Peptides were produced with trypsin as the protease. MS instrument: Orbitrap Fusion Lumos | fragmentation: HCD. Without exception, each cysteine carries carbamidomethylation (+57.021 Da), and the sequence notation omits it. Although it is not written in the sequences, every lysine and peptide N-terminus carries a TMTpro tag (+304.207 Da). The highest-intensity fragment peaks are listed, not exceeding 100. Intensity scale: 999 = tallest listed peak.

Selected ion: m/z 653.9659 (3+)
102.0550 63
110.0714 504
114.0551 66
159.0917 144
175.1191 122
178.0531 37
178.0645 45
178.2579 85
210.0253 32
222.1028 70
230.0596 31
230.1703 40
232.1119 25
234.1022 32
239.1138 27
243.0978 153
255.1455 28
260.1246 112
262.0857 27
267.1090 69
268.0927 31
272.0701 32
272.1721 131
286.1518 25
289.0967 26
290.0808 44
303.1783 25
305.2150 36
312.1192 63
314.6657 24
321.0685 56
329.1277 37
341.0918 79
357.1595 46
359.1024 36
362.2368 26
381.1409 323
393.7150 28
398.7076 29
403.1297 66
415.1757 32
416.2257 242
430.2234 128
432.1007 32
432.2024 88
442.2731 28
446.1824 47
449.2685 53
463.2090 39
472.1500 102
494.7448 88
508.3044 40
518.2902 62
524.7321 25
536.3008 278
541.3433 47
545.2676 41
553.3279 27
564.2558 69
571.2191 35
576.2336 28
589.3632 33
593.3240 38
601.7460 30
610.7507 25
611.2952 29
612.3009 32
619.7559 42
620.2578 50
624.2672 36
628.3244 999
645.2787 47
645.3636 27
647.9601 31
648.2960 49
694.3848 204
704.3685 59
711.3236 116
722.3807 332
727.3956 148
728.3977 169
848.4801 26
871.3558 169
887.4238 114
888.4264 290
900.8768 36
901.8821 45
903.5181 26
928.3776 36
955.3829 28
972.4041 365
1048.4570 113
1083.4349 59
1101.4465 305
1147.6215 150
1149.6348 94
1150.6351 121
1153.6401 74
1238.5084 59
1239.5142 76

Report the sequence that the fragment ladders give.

The uncharged mass of the precursor at m/z 653.9659 (3+) is 1958.876 Da.

y ions in order from the C-terminus, measured from water plus a proton (19.018):
y1 175.1191: +156.1013 = R
y2 303.1783: +128.0592 = Q
y3 463.2090: +160.0307 = C(+57.02)
y4 564.2558: +101.0468 = T
y5 711.3236: +147.0678 = F
y6 871.3558: +160.0322 = C(+57.02)
y7 972.4041: +101.0483 = T
y8 1101.4465: +129.0424 = E
y9 1238.5084: +137.0619 = H
Beyond the last y ion, up to the whole peptide (MH+): 721.37 = a stretch that the mass alone does not identify

b ladder as read from the N-terminus, with a proton (1.007) as the base:
b1 362.2368: +361.2295 = G with the terminal +304.21
b2 449.2685: +87.0317 = S
b3 536.3008: +87.0323 = S
b4 722.3807: +186.0799 = W

The matched sequence, GSSWHETCFTCQR, has a theoretical mass of 1958.869 Da.

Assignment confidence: 99%
Matched peaks: 102.06 is Imm-E, 110.07 is Imm-H, 159.09 is Imm-W, 175.12 is y1, 286.15 is y2-NH3, 303.18 is y2, 305.22 is whole tag, 362.24 is b1, 430.22 is b5++, 446.18 is y3-NH3, 449.27 is b2, 463.21 is y3, 494.74 is b6++, 508.30 is a3, 518.29 is b3-H2O, 536.30 is b3, 545.27 is b7++, 564.26 is y4, 610.75 is y9-H2O++, 619.76 is y9++, 620.26 is y9++ isotope, 647.96 is precursor-H2O+++, 648.30 is precursor-H2O+++ isotope, 694.38 is a4, 704.37 is b4-H2O, 711.32 is y5, 722.38 is b4, 871.36 is y6, 955.38 is y7-NH3, 972.40 is y7, 1083.43 is y8-H2O, 1101.45 is y8, 1238.51 is y9, 1239.51 is y9 isotope